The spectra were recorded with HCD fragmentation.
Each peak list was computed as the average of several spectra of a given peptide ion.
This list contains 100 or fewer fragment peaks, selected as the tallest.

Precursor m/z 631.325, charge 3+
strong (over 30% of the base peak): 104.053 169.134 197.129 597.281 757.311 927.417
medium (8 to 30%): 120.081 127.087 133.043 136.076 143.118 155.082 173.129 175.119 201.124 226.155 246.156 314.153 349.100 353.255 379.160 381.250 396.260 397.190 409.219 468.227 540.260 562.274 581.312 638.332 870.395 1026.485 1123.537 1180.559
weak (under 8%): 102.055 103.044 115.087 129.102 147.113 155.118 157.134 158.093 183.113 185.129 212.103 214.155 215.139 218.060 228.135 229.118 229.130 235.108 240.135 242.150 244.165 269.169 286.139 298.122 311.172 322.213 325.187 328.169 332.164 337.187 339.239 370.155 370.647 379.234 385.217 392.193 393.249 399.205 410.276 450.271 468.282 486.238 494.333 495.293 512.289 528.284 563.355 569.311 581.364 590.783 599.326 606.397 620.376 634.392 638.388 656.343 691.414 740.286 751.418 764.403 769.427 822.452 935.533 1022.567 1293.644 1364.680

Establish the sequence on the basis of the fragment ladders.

Precursor (3+) at m/z 631.325: neutral mass 1890.953 Da.

Reading the y ions from the C-terminus, with water plus a proton (19.018) as the start:
y1 175.119: +156.101 = R
y2 246.156: +71.037 = A
y3 409.219: +163.063 = Y
y4 540.260: +131.041 = M
y5 597.281: +57.021 = G
y(n) 757.311: +160.030 = a gap consistent with C + G
y(n) 870.395: +113.084 = L/I
y(n) 927.417: +57.022 = G
y(n) 1026.485: +99.068 = V
y(n) 1123.537: +97.052 = P
y(n) 1180.559: +57.022 = G
y(n) 1293.644: +113.085 = L/I
y(n) 1364.680: +71.036 = A
Final y -> MH+: 527.28 = an unassigned stretch

b ladder, starting at 1.007 for a proton, read from the N-terminus:
b2 201.124: +200.117 = a gap consistent with L/I + S, or T + V
b3 332.164: +131.040 = M
b5 528.284: +196.120 = a gap consistent with P + V
b6 599.326: +71.042 = A
b8 769.427: +170.101 = a gap consistent with A + V, or G + L/I
b(n) 1022.567: +253.140 = a gap consistent with P + R

Putting the steps together: <gap 200.117>M<gap 196.120>ALGPVGL<gap 160.030>GMYAR. This is not a full sequence. L = Leu or Ile.

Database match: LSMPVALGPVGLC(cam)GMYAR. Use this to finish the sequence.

200.117 = LS (calculated 200.116)
196.120 = PV (calculated 196.121)
160.030 = C(cam) (calculated 160.031)
Peptide mass: 1890.952 Da (calculated).

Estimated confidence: confident
Peak identities: immonium M = 104.05, internal GP-CO = 127.09, immonium C(cam) = 133.04, immonium Y = 136.08, internal GP = 155.08, internal AL-CO = 157.13, y1-NH3 = 158.09, internal PV-CO = 169.13, a2 = 173.13, y1 = 175.12, b2-H2O = 183.11, internal AL = 185.13, internal PV = 197.13, b2 = 201.12, internal C(cam)G = 218.06, y2-NH3 = 229.13, internal YA = 235.11, internal ALG = 242.15, y2 = 246.16, internal GPVG = 311.17, b3-H2O = 314.15, internal MPV = 328.17, b3 = 332.16, internal C(cam)GM = 349.10, y6-NH3++ = 370.65, y6++ = 379.16, internal PVAL = 381.25, y3-NH3 = 392.19, internal MPVA = 399.21, y3 = 409.22, b5 = 528.28, y4 = 540.26, y10++ = 562.27, b6-H2O = 581.31, y11++ = 590.78, y5 = 597.28, b6 = 599.33, y6-NH3 = 740.29, b8-H2O = 751.42, y6 = 757.31, b8 = 769.43, y7 = 870.40, y8 = 927.42, b11 = 1022.57, y9 = 1026.49, y10 = 1123.54, y11 = 1180.56, y12 = 1293.64, y13 = 1364.68